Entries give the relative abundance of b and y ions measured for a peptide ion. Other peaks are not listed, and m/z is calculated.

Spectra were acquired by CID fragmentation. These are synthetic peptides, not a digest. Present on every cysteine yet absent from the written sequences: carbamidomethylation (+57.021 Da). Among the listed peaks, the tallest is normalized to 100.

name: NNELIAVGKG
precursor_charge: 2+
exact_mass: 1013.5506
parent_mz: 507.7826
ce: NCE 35
mz: [204.134, 216.134, 229.093, 261.156, 329.218, 358.136, 360.224, 393.740, 431.261, 450.761, 470.267, 471.220, 544.345, 584.304, 655.341, 657.429, 754.409, 786.472, 811.431, 900.515]
intensity: [2.9, 1.4, 34.3, 55.7, 2.9, 24.3, 34.3, 21.4, 55.7, 100.0, 47.1, 38.6, 32.9, 37.1, 18.6, 37.1, 67.1, 51.4, 11.4, 5.7]
label: ["y_2+", "y_5++", "b_2+", "y_3+", "y_7++", "b_3+", "y_4+", "y_8++", "y_5+", "y_9++", "b_9++", "b_4+", "y_6+", "b_5+", "b_6+", "y_7+", "b_7+", "y_8+", "b_8+", "y_9+"]

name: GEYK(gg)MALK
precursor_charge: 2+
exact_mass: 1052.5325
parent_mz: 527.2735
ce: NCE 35
mz: [187.071, 260.197, 331.234, 350.135, 434.241, 462.274, 498.763, 592.273, 704.412, 723.313, 794.350, 867.476, 907.434]
intensity: [7.0, 12.0, 12.0, 4.0, 100.0, 28.0, 27.0, 14.0, 28.0, 9.0, 18.0, 29.0, 30.0]
label: ["b_2+", "y_2+", "y_3+", "b_3+", "y_6++", "y_4+", "y_7++", "b_4+", "y_5+", "b_5+", "b_6+", "y_6+", "b_7+"]

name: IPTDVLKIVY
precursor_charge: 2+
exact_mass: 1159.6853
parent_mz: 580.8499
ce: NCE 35
mz: [182.081, 211.144, 281.150, 312.192, 367.744, 384.237, 394.234, 427.219, 440.779, 475.781, 490.313, 522.329, 524.308, 526.287, 635.413, 639.371, 734.481, 767.466, 849.508, 880.550, 950.556, 979.619, 1047.609]
intensity: [14.0, 6.0, 13.0, 3.0, 2.0, 2.0, 2.0, 8.0, 6.0, 7.0, 51.0, 10.0, 100.0, 16.0, 13.0, 14.0, 8.0, 13.0, 9.0, 24.0, 18.0, 31.0, 7.0]
label: ["y_1+", "b_2+", "y_2+", "b_3+", "y_6++", "b_7++", "y_3+", "b_4+", "b_8++", "y_8++", "b_9++", "y_4+", "y_9++", "b_5+", "y_5+", "b_6+", "y_6+", "b_7+", "y_7+", "b_8+", "y_8+", "b_9+", "y_9+"]

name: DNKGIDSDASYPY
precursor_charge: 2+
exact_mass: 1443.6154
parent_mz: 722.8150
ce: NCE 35
mz: [279.134, 442.197, 528.278, 529.229, 600.266, 608.280, 632.278, 643.305, 665.302, 802.325, 845.364, 916.401, 917.352, 1003.433, 1087.458, 1166.496]
intensity: [51.0, 9.0, 11.0, 4.0, 2.0, 1.0, 11.0, 7.0, 2.0, 4.0, 4.0, 6.0, 9.0, 11.0, 2.0, 100.0]
label: ["y_2+", "y_3+", "b_5+", "y_4+", "y_5+", "y_11++", "b_12++", "b_6+", "y_12++", "y_7+", "b_8+", "b_9+", "y_8+", "b_10+", "y_10+", "b_11+"]

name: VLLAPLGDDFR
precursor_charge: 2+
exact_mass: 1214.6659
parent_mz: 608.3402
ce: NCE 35
mz: [213.160, 322.187, 326.244, 397.281, 410.203, 437.214, 445.722, 494.334, 502.264, 552.241, 558.806, 664.439, 722.347, 779.466, 819.400, 890.437, 894.493, 1003.521]
intensity: [10.0, 11.0, 19.0, 26.0, 16.0, 3.0, 5.0, 3.0, 9.0, 5.0, 3.0, 2.0, 2.0, 2.0, 100.0, 19.0, 8.0, 18.0]
label: ["b_2+", "y_2+", "b_3+", "b_4+", "y_7++", "y_3+", "y_8++", "b_5+", "y_9++", "y_4+", "y_10++", "b_7+", "y_6+", "b_8+", "y_7+", "y_8+", "b_9+", "y_9+"]

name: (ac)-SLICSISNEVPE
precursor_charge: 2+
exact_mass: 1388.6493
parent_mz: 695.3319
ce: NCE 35
mz: [243.134, 245.113, 344.182, 356.218, 473.224, 516.249, 587.267, 603.281, 674.299, 716.365, 787.383, 803.397, 874.415, 1034.446, 1046.482, 1145.551, 1147.530]
intensity: [1.0, 48.0, 3.0, 5.0, 2.0, 2.0, 3.0, 2.0, 10.0, 6.0, 2.0, 4.0, 4.0, 5.0, 5.0, 100.0, 3.0]
label: ["b_2+", "y_2+", "y_3+", "b_3+", "y_4+", "b_4+", "y_5+", "b_5+", "y_6+", "b_6+", "y_7+", "b_7+", "y_8+", "y_9+", "b_9+", "b_10+", "y_10+"]

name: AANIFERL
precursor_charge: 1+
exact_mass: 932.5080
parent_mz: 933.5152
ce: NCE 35
mz: [288.203, 370.208, 517.277, 564.314, 646.320, 677.398, 791.441, 802.421]
intensity: [23.5, 11.8, 17.7, 11.8, 11.8, 17.7, 11.8, 100.0]
label: ["y_2+", "b_4+", "b_5+", "y_4+", "b_6+", "y_5+", "y_6+", "b_7+"]

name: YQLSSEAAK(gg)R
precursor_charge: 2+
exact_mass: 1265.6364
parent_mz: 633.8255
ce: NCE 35
mz: [292.129, 388.206, 405.213, 417.257, 431.723, 488.294, 492.245, 552.294, 559.331, 579.277, 688.374, 708.320, 775.406, 779.357, 850.394, 862.438, 975.522, 1092.532]
intensity: [68.0, 3.0, 24.0, 16.0, 1.0, 34.0, 9.0, 5.0, 36.0, 3.0, 21.0, 5.0, 41.0, 4.0, 4.0, 92.0, 100.0, 12.0]
label: ["b_2+", "y_6++", "b_3+", "y_2+", "y_7++", "y_3+", "b_4+", "y_9++", "y_4+", "b_5+", "y_5+", "b_6+", "y_6+", "b_7+", "b_8+", "y_7+", "y_8+", "b_9+"]

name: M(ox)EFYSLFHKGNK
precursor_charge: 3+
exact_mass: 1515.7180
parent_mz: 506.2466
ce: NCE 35
mz: [277.085, 292.169, 318.177, 365.703, 422.245, 424.154, 446.272, 465.761, 547.293, 583.331, 620.827, 685.349, 730.399]
intensity: [8.9, 2.2, 2.2, 6.7, 4.4, 8.9, 2.2, 11.1, 26.7, 4.4, 100.0, 22.2, 2.2]
label: ["b_2+", "y_5++", "y_3+", "y_6++", "y_7++", "b_3+", "y_4+", "y_8++", "y_9++", "y_5+", "y_10++", "y_11++", "y_6+"]